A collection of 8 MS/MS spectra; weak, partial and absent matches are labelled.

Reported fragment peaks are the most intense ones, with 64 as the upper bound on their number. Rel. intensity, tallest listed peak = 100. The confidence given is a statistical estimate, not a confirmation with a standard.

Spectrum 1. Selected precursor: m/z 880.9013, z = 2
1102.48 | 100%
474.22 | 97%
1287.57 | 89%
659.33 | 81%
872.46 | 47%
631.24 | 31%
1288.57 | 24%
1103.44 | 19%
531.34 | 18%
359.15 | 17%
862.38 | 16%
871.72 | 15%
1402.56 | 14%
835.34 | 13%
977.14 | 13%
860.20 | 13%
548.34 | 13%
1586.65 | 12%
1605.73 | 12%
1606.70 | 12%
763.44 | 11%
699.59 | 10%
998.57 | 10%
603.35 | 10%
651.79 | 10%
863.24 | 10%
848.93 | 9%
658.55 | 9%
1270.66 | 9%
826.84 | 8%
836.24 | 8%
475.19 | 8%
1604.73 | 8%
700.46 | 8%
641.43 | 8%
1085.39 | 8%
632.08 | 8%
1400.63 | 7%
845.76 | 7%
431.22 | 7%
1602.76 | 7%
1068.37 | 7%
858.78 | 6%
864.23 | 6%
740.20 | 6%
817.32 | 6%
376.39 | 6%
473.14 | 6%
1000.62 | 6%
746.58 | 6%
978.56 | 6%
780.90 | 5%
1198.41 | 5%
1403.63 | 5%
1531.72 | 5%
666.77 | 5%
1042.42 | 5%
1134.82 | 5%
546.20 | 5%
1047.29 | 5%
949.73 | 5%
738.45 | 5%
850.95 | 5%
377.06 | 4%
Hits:
1) [TMT6plex]-EN[Deamidated]GQPQNC[Carbamidomethyl]GGQWR: secure
Mass error: -1.1 ppm
Matched peaks: y4 = 546.20 | y5 = 603.35 | y6 = 763.44 | y9 = 1102.48 | y11 = 1287.57 | y12 = 1402.56 | b1 = 359.15 | b2 = 474.22 | b3 = 531.34 | b4 = 659.33 | b7 = 998.57 | b11 = 1400.63 | b12 = 1586.65 | y9-NH3 = 1085.39 | b4-H2O = 641.43 | b5-H2O = 738.45 | b9-NH3 = 1198.41 | a4 = 631.24 | precursor-H2O 2+ = 871.72 | b2 isotope = 475.19 | y9 isotope = 1103.44 | y11 isotope = 1288.57 | y12 isotope = 1403.63

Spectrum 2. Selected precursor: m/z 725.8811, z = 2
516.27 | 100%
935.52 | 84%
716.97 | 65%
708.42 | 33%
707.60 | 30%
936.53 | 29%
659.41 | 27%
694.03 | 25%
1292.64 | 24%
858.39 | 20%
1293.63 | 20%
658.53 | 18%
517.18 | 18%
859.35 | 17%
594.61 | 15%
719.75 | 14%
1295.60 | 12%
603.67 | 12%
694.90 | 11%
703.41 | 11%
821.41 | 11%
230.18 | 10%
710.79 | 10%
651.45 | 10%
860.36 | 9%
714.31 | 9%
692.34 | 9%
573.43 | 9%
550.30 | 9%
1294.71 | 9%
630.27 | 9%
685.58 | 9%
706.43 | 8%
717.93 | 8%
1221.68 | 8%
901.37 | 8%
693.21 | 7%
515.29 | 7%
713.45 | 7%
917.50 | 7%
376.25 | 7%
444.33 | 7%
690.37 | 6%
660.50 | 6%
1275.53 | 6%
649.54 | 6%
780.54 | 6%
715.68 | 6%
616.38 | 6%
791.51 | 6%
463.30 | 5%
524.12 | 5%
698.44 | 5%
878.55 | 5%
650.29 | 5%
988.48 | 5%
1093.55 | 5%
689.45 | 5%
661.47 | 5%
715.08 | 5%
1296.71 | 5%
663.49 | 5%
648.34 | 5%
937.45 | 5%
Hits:
1) [TMT6plex]-GNDGGPSSSSK[TMT6plex]: secure
Mass error: +0.8 ppm; Specificity: one end was not made by the enzyme
Matched peaks: y1 = 376.25 | y2 = 463.30 | y3 = 550.30 | y6 = 821.41 | y7 = 878.55 | y8 = 935.52 | b3 = 516.27 | b4 = 573.43 | b5 = 630.27 | b8 = 901.37 | b9 = 988.48 | y5-H2O = 706.43 | y8-H2O = 917.50 | precursor-H2O 2+ = 716.97 | b3 isotope = 517.18 | y8 isotope = 936.53

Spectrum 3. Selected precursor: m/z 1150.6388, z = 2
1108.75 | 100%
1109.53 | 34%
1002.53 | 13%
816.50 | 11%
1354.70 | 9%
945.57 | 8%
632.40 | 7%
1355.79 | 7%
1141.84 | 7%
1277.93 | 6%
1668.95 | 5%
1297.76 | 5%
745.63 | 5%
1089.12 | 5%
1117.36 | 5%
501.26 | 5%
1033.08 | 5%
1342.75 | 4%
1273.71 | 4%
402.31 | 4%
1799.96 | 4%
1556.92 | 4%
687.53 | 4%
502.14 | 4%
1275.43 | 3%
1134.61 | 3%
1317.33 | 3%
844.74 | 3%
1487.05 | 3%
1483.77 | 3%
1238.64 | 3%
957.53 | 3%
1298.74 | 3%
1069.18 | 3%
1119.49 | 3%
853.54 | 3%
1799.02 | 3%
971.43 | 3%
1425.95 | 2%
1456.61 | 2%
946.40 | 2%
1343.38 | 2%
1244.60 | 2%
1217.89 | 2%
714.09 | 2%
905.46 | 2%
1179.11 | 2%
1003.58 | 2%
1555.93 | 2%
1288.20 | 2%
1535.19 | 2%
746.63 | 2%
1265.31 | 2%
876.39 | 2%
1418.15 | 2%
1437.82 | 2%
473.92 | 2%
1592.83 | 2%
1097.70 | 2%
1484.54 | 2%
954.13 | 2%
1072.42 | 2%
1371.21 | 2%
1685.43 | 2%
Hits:
1) [TMT6plex]-TAVWEEGPGGELVIQQK[TMT6plex] as its M+1 isotope: secure
Matched peaks: y3 = 632.40 | y4 = 745.63 | y5 = 844.74 | y6 = 957.53 | y10 = 1297.76 | y11 = 1354.70 | y12 = 1483.77 | y14 = 1799.02 | b2 = 402.31 | b3 = 501.26 | b4 = 687.53 | b5 = 816.50 | b6 = 945.57 | b7 = 1002.53 | b11 = 1342.75 | b12-H2O = 1437.82 | y4 isotope = 746.63 | b6 isotope = 946.40 | b7 isotope = 1003.58 | y10 isotope = 1298.74 | y11 isotope = 1355.79

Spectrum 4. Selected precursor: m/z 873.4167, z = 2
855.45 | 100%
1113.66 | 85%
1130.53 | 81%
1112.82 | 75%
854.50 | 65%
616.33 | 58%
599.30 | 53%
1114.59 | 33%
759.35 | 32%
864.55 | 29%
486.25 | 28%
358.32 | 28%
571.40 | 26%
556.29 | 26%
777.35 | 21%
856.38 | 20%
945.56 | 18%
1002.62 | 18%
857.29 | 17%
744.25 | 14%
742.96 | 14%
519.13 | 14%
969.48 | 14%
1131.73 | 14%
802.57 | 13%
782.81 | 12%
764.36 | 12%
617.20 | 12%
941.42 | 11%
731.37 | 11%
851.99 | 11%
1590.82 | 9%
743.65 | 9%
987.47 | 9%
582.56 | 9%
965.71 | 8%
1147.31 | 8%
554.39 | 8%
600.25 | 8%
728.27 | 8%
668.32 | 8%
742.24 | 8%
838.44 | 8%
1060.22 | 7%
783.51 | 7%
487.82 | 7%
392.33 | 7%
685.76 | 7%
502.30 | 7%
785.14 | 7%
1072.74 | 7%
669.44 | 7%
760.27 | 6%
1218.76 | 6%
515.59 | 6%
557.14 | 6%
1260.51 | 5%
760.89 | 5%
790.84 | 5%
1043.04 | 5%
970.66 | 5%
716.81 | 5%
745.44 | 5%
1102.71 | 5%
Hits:
1) [TMT6plex]-QQIC[Carbamidomethyl]N[Deamidated]QQPPC[Carbamidomethyl]SR: favoured
2) [TMT6plex]-QQIC[Carbamidomethyl]NQ[Deamidated]QPPC[Carbamidomethyl]SR: outside chance
3) [TMT6plex]-QQIC[Carbamidomethyl]NQQ[Deamidated]PPC[Carbamidomethyl]SR: outside chance
The doubt is over which residue is modified.
Matched peaks, taking the likeliest candidate: y4 = 519.13 | y5 = 616.33 | y6 = 744.25 | y8 = 987.47 | y9 = 1147.31 | y10 = 1260.51 | b1 = 358.32 | b2 = 486.25 | b3 = 599.30 | b4 = 759.35 | b6 = 1002.62 | b7 = 1130.53 | y4-NH3 = 502.30 | y8-H2O = 969.48 | y11-H2O 2+ = 685.76 | b4-NH3 = 742.24 | a3 = 571.40 | a4 = 731.37 | precursor-H2O 2+ = 864.55 | b3 isotope = 600.25 | y5 isotope = 617.20 | y6 isotope = 745.44 | b4 isotope = 760.27 | y8-H2O isotope = 970.66 | b7 isotope = 1131.73

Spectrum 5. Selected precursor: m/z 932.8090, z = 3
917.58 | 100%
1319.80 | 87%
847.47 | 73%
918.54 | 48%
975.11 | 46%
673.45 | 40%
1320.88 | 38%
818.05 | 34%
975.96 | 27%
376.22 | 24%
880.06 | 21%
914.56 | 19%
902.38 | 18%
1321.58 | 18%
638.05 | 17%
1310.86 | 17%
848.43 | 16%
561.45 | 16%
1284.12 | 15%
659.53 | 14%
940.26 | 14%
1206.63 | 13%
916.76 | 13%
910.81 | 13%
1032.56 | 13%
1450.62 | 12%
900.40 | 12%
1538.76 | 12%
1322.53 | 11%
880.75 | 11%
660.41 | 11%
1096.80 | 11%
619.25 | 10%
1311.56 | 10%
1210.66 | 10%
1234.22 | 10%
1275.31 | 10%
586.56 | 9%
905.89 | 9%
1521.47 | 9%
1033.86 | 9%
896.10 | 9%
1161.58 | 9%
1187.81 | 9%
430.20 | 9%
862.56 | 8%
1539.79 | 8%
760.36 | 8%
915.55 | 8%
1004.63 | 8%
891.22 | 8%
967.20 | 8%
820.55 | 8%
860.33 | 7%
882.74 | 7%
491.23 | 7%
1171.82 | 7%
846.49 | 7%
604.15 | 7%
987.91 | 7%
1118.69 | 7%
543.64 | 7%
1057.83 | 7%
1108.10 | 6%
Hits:
1) [TMT6plex]-TC[Carbamidomethyl]QLDANEC[Carbamidomethyl]EAK[TMT6plex]PC[Carbamidomethyl]VNAK[TMT6plex] as its M+1 isotope: secure
Matched peaks: y1 = 376.22 | y3 = 561.45 | y5 = 820.55 | y6 = 917.58 | y7 2+ = 638.05 | y8 2+ = 673.45 | y10 2+ = 818.05 | y11 2+ = 882.74 | y13 2+ = 975.11 | b2 = 491.23 | b3 = 619.25 | b5 = 847.47 | b8 = 1161.58 | b9 = 1321.58 | b10 = 1450.62 | b12 2+ = 940.26 | b17 2+ = 1210.66 | a7 = 1004.63 | b7 or y14 2+ = 1032.56 | b5 isotope = 848.43 | b9 isotope = 1322.53

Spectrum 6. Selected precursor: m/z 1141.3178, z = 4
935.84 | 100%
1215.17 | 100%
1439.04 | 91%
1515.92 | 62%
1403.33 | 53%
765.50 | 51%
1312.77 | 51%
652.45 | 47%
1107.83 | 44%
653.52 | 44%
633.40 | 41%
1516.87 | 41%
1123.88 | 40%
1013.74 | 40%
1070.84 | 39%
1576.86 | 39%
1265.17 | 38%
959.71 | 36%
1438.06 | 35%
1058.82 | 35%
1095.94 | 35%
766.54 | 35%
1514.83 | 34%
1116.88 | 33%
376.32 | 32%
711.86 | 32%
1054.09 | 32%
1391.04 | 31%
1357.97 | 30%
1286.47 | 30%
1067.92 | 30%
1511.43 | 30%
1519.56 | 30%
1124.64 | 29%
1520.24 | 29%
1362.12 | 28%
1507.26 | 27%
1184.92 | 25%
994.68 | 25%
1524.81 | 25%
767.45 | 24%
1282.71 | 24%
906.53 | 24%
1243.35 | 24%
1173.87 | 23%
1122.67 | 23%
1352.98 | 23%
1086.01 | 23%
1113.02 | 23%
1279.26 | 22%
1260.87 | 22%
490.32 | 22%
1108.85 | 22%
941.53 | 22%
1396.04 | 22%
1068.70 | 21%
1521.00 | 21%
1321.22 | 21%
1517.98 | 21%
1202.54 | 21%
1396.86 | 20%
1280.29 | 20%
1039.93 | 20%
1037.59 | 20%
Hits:
1) [TMT6plex]-K[TMT6plex]SPLTIC[Carbamidomethyl]YPEYAGSNTYEEAAAYIQC[Carbamidomethyl]QFEDLNK[TMT6plex] as its M+1 isotope: uncertain
2) [TMT6plex]-K[TMT6plex]SPLTIC[Carbamidomethyl]YPEYAGSN[Deamidated]TYEEAAAYIQC[Carbamidomethyl]QFEDLNK[TMT6plex]: outside chance
Matched peaks, taking the likeliest candidate: y1 = 376.32 | y2 = 490.32 | y6 = 994.68 | y7 = 1122.67 | y8 = 1282.71 | b12 2+ = 941.53 | b14 2+ = 1013.74 | b22 2+ = 1438.06 | b23 2+ = 1519.56 | b17 2+ or y18-H2O 2+ = 1202.54

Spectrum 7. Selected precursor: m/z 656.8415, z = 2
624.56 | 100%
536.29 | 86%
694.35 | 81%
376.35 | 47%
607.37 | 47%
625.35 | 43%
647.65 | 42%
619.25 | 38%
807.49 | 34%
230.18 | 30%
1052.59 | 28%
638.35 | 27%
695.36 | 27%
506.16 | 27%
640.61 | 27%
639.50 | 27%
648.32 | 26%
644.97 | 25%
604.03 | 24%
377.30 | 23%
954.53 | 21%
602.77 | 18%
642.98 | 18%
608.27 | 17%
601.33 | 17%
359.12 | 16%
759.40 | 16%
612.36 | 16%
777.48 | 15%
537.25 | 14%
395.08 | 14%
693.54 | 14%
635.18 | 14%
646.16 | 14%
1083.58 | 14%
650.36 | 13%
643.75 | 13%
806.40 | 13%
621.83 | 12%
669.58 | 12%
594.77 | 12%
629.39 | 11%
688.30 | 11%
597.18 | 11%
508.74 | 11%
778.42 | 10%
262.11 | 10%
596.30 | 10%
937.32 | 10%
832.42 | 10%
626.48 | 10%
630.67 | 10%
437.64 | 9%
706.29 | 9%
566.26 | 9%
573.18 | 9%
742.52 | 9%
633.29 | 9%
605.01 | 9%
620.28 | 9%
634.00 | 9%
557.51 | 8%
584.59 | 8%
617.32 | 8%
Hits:
1) TQEFLSAC[Carbamidomethyl]K[TMT6plex]: secure
Mass error: -0.9 ppm
Matched peaks: y1 = 376.35 | y2 = 536.29 | y3 = 607.37 | y4 = 694.35 | y5 = 807.49 | y6 = 954.53 | y7 = 1083.58 | b2 = 230.18 | b3 = 359.12 | b4 = 506.16 | b5 = 619.25 | b6 = 706.29 | b7 = 777.48 | b8 = 937.32 | b5-H2O = 601.33 | b6-H2O = 688.30 | b7-H2O = 759.40 | precursor-H2O 2+ = 647.65 | y2 isotope = 537.25 | y3 isotope = 608.27 | b5 isotope = 620.28 | y4 isotope = 695.36

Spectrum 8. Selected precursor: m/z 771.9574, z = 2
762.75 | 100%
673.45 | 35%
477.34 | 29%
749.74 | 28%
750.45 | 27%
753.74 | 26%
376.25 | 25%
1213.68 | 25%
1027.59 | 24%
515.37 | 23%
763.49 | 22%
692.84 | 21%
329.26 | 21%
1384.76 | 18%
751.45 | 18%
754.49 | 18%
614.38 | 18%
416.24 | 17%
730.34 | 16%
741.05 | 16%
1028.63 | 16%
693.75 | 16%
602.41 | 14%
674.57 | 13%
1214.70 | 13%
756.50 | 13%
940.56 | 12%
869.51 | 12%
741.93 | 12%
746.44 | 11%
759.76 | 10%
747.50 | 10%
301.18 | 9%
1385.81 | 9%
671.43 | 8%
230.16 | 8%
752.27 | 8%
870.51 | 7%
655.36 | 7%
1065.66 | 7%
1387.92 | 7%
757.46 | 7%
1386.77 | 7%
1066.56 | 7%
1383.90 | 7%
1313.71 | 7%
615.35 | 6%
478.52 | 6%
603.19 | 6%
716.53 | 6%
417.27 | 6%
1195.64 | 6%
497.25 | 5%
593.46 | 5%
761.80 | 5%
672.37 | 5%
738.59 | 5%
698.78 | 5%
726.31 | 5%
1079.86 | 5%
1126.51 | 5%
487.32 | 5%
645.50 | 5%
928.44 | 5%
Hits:
1) [TMT6plex]-VSVSATPGHTK[TMT6plex] as its M+1 isotope: secure
Matched peaks: y1 = 376.25 | y2 = 477.34 | y3 = 614.38 | y4 = 671.43 | y6 = 869.51 | y7 = 940.56 | y8 = 1027.59 | y9 = 1126.51 | y10 = 1213.68 | b1 = 329.26 | b2 = 416.24 | b3 = 515.37 | b4 = 602.41 | b5 = 673.45 | b8 = 928.44 | b9 = 1065.66 | y5-H2O = 750.45 | y10-H2O = 1195.64 | b3-H2O = 497.25 | b5-H2O = 655.36 | b6-H2O = 756.50 | a1 = 301.18 | a3 = 487.32 | a5 = 645.50 | a6 = 746.44 | precursor-H2O 2+ = 762.75 | b2 isotope = 417.27 | y2 isotope = 478.52 | y3 isotope = 615.35 | b5 isotope = 674.57 | y6 isotope = 870.51 | y8 isotope = 1028.63 | y10 isotope = 1214.70

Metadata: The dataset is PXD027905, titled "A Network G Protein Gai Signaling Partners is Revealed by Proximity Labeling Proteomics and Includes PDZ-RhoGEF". Derived from Homo sapiens. Peptides were produced with trypsin as the protease. Measured on Orbitrap Fusion (CID). Low-resolution MS/MS; allow 0.5 m/z on fragment masses.